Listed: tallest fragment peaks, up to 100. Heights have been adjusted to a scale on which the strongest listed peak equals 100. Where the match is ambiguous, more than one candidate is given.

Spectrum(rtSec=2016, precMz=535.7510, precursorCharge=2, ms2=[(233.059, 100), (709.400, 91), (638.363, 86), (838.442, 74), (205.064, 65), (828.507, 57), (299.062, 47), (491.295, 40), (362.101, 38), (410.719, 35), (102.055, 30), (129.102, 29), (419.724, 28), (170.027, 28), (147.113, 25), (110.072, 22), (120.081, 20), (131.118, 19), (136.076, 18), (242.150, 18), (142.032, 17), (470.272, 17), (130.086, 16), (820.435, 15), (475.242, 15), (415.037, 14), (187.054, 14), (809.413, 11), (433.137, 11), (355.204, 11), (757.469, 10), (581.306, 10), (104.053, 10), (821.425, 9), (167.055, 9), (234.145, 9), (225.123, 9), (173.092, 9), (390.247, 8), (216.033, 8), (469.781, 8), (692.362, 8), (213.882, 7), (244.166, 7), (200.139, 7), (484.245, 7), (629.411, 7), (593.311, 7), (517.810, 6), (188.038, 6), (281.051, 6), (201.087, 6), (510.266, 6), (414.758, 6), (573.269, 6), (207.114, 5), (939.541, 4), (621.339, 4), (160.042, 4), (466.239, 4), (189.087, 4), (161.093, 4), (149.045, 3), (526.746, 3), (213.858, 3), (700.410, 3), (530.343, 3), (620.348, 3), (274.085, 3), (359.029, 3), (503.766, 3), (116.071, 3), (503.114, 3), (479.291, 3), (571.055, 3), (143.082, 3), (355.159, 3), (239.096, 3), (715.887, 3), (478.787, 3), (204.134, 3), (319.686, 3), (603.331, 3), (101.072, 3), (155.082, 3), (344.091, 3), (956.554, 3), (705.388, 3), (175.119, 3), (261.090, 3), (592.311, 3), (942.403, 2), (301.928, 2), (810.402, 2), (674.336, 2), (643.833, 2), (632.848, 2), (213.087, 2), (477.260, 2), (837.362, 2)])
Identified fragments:
102.055,imm E
120.081,imm F
129.102,y1-H2O
130.086,y1-NH3
147.113,y1
173.092,EA-CO internal
201.087,EA internal
205.064,a2
233.059,b2
234.145,y2
319.686,y5++
344.091,b3-H2O
355.204,y6++
362.101,b3
390.247,y3
410.719,y7-H2O++
419.724,y7++
433.137,b4
475.242,y8-H2O++
484.245,y8++
491.295,y4
526.746,precursor-H2O++
620.348,y5-H2O
621.339,y5-NH3
638.363,y5
709.400,y6
820.435,y7-H2O
837.362,b7
838.442,y7
Potential peptides:
- CEEAFTRSK | 99%
Modifications: none | Theoretical neutral mass: 1069.4862 Da | Error: +1.1 ppm | Organism: Mus musculus | Order not fixed by the main ion series: none

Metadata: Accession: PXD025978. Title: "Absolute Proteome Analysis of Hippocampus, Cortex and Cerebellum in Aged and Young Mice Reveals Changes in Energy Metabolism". Organism: Mus musculus. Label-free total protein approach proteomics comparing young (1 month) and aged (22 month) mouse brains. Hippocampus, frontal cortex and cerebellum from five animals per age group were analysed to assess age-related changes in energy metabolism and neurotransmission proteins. The sample: strain: C57BL/10J; extract: SDS lysate, MED FASP LysC and trypsin digest. The digesting enzyme was trypsin. The spectra come from Q Exactive HF, and fragmentation was by HCD.